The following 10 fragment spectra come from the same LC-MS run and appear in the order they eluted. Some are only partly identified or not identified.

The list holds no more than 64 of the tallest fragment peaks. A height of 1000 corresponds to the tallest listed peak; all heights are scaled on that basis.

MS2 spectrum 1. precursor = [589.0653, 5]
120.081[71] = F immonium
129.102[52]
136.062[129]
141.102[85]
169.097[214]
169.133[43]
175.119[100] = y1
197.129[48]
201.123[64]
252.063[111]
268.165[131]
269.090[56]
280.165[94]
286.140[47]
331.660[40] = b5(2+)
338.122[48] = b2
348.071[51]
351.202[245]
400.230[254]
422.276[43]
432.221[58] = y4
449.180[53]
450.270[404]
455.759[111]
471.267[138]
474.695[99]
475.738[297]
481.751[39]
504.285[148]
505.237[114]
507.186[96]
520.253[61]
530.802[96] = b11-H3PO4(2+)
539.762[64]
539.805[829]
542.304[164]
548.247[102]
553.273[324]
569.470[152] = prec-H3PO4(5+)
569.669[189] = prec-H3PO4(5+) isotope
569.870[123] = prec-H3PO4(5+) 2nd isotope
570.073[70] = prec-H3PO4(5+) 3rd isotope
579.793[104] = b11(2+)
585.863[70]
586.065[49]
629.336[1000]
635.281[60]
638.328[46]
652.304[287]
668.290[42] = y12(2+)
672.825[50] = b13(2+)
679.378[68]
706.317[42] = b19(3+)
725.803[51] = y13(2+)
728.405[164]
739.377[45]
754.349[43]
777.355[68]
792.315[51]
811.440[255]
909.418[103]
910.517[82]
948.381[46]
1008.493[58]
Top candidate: RT[Phospho]PARPLSAAGEGFDEEHDGHAQAADR - fairly high
Matched intensity: 15%

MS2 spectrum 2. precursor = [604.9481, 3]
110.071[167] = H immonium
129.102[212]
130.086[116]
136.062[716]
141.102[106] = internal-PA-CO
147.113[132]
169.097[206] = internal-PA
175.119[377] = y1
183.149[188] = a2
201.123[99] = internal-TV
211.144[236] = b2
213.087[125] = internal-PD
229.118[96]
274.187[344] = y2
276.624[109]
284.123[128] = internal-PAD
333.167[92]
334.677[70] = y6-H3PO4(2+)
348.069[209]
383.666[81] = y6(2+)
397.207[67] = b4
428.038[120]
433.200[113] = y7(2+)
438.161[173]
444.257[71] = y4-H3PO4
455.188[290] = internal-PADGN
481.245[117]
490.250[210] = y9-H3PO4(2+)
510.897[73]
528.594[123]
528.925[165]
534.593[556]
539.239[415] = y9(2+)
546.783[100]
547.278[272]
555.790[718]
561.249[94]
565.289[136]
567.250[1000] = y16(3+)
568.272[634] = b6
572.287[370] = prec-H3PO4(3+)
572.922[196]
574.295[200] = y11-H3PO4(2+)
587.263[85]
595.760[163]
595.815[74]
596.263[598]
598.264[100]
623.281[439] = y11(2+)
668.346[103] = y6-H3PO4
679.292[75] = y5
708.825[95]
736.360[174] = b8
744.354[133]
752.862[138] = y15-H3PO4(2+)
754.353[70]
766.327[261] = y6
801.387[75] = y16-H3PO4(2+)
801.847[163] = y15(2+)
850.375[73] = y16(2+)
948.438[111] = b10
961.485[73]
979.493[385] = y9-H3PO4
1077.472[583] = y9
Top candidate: LPADGNPAPDVSHS[Phospho]TVR - low / LPADGNPAPDVSHST[Phospho]VR - low

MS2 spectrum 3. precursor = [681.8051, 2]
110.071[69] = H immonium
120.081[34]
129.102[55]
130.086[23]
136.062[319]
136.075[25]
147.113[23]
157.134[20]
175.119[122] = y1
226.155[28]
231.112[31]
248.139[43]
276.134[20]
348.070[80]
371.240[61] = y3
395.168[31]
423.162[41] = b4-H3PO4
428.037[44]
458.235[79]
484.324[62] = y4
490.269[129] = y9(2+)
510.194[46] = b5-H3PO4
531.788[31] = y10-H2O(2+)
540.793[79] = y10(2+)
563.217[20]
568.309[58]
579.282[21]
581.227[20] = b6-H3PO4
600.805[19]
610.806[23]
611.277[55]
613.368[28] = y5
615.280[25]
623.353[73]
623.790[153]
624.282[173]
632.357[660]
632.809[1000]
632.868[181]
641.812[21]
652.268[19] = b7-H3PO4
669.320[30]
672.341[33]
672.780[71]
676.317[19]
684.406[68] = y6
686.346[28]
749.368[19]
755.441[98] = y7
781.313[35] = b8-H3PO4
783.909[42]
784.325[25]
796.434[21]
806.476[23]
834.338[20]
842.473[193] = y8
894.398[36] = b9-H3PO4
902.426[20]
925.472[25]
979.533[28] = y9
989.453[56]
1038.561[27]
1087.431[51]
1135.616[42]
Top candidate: S[Phospho]DTHSAAELPVR - fairly high / SDT[Phospho]HSAAELPVR - very low
Matched intensity: 23%

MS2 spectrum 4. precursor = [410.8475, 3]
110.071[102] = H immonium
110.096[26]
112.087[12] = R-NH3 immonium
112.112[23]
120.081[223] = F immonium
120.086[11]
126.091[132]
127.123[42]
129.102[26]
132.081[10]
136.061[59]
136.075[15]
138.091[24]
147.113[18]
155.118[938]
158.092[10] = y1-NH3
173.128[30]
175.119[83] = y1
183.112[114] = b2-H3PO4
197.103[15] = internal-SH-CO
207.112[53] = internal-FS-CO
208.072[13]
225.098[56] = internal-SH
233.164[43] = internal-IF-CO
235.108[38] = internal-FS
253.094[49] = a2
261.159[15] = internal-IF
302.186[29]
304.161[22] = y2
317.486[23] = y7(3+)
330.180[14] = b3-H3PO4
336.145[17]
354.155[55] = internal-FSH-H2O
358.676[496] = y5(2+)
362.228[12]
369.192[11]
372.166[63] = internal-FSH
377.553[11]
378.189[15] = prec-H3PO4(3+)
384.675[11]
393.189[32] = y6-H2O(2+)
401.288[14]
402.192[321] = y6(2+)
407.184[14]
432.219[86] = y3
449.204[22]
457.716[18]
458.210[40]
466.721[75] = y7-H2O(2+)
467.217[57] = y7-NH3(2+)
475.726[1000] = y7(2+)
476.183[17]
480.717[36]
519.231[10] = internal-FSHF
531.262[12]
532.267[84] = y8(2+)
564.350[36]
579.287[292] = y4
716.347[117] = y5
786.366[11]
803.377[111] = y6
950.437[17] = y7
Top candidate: S[Phospho]IFSHFQER - high
Matched intensity: 69%

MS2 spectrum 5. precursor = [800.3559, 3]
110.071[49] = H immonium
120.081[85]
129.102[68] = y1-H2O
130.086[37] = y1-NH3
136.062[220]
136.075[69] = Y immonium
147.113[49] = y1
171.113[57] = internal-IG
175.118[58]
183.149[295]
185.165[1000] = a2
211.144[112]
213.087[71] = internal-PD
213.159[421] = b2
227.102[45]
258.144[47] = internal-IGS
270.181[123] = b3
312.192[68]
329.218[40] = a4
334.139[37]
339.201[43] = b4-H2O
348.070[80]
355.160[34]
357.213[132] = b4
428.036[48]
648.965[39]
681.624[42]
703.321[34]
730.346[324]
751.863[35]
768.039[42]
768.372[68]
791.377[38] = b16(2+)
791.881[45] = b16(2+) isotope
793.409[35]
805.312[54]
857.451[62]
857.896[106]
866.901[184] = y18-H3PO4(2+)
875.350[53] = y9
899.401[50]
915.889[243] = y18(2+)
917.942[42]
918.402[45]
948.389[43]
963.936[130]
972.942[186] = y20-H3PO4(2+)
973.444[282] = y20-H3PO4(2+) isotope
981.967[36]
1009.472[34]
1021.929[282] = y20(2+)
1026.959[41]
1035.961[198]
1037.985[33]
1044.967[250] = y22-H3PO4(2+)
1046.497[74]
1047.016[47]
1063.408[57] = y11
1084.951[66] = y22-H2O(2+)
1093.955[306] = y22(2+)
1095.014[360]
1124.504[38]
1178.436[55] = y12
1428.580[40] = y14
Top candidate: VIGSPDPYAAHIDGMGGATS[Phospho]STSK - very low / VIGSPDPYAAHIDGMGGAT[Phospho]SSTSK - very low / VIGSPDPYAAHIDGMGGATSS[Phospho]TSK - very low / VIGSPDPYAAHIDGMGGATSST[Phospho]SK - very low

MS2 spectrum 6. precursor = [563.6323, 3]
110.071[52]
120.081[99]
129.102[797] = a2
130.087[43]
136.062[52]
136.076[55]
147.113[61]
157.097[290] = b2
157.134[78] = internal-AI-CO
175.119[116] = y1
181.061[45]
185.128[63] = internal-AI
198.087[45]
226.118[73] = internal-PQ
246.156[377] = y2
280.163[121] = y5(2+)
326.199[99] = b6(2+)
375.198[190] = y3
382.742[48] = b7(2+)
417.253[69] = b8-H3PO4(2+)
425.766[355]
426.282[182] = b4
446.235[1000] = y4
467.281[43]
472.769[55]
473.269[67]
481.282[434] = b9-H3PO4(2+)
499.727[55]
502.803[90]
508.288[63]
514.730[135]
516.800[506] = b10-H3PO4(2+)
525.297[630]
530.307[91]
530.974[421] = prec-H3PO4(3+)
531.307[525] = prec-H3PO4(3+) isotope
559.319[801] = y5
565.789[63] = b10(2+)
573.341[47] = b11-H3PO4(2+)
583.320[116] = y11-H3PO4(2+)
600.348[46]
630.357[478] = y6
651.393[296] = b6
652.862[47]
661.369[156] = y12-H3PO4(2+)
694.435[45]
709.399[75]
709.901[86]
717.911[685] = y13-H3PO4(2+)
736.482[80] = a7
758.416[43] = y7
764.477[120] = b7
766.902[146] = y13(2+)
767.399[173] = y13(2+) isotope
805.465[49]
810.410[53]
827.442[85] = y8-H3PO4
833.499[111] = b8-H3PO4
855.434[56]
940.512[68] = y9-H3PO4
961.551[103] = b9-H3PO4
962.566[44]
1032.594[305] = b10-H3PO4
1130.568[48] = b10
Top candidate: GVLRPQIS[Phospho]QAIAEAR - high
Matched intensity: 79%

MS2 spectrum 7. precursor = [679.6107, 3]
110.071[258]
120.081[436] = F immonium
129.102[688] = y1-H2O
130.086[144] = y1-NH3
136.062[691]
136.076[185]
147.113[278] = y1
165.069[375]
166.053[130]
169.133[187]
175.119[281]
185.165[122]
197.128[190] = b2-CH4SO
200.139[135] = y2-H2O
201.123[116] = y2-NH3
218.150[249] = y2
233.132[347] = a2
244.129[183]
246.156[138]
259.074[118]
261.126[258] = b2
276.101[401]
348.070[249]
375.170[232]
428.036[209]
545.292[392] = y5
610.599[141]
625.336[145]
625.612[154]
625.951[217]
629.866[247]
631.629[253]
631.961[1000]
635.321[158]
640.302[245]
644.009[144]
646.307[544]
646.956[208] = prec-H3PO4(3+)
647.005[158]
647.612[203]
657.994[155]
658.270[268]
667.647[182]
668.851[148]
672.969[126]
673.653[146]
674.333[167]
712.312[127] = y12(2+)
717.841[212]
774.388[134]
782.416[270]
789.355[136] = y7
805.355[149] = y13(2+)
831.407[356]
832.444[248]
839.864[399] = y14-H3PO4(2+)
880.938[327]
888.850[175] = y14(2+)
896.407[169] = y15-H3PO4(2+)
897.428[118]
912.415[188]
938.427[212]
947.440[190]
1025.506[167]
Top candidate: M[Oxidation]LS[Phospho]WDEFDKEDPTEAK - high
Matched intensity: 29%

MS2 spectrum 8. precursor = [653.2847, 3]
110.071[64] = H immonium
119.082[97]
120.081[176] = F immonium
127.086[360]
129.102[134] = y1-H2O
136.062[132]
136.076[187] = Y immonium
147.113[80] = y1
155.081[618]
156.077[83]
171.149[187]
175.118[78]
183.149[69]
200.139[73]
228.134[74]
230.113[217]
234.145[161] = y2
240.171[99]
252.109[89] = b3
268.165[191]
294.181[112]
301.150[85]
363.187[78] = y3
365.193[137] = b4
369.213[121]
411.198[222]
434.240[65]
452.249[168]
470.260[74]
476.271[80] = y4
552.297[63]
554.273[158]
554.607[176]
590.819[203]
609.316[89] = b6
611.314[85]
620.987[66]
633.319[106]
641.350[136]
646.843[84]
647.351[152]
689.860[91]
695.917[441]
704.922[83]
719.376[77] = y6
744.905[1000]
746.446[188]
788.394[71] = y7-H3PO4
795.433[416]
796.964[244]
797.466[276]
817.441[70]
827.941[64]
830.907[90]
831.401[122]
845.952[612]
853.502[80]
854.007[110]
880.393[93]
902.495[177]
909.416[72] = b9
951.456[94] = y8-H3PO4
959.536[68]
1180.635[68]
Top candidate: GHGIPFEGNYS[Phospho]GWLESK - fairly high
Matched intensity: 16%

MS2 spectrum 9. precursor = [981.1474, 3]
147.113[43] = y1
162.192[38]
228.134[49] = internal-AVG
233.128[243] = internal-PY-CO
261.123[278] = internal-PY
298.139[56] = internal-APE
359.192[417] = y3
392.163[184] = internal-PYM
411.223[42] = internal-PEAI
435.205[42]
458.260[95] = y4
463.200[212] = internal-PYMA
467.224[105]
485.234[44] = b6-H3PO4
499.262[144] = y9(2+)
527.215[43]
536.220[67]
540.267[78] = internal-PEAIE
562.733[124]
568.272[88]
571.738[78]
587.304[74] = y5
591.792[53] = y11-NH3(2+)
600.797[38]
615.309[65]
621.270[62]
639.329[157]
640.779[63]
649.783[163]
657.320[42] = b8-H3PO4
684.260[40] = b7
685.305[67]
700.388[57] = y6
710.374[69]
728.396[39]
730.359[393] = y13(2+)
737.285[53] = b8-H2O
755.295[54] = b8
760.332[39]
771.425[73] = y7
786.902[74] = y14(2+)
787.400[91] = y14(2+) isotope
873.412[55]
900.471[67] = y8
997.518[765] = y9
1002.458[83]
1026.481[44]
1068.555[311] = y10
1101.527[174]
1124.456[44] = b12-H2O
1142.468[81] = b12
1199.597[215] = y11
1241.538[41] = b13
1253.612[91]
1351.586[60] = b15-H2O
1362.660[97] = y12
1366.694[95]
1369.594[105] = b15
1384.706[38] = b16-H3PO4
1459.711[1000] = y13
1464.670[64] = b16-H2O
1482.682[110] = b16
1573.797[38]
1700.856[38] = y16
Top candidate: GGSS[Phospho]TLTASQTAVGALPYMAPEAIEVPDK - very low / GGSST[Phospho]LTASQTAVGALPYMAPEAIEVPDK - very low / GGS[Phospho]STLTASQTAVGALPYMAPEAIEVPDK - very low

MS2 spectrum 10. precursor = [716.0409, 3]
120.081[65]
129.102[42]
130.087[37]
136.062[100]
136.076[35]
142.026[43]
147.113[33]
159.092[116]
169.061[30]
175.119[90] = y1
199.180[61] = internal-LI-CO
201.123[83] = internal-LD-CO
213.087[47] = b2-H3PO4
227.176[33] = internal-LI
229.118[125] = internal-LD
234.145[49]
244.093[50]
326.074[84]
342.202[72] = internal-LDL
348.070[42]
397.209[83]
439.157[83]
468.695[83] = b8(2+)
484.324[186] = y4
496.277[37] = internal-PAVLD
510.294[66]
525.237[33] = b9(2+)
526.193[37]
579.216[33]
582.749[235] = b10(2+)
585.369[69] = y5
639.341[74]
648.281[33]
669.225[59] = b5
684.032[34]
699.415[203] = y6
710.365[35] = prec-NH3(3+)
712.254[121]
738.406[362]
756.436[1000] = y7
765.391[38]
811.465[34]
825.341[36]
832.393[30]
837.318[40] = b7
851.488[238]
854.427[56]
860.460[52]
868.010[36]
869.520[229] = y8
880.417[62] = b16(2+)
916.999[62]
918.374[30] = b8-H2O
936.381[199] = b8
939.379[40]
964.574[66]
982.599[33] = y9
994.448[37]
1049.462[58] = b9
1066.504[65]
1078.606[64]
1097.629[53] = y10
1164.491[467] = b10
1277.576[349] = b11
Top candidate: [Acetyl]-TS[Phospho]DSRPAVLDLIGNTPLVR - low / [Acetyl]-TSDS[Phospho]RPAVLDLIGNTPLVR - very low / [Acetyl]-T[Phospho]SDSRPAVLDLIGNTPLVR - very low

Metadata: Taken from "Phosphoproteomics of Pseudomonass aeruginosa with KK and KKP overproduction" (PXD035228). Origin (species): Pseudomonas aeruginosa PAO1. Experimental condition: strain: PAO1; genotype: overexpression of pfkA-pfkB-pfpC (KKP) from pHERD20T; treatment: L-arabinose induction; medium: LB with ampicillin. Protease: trypsin. Note that the data were acquired on Q Exactive HF with HCD fragmentation.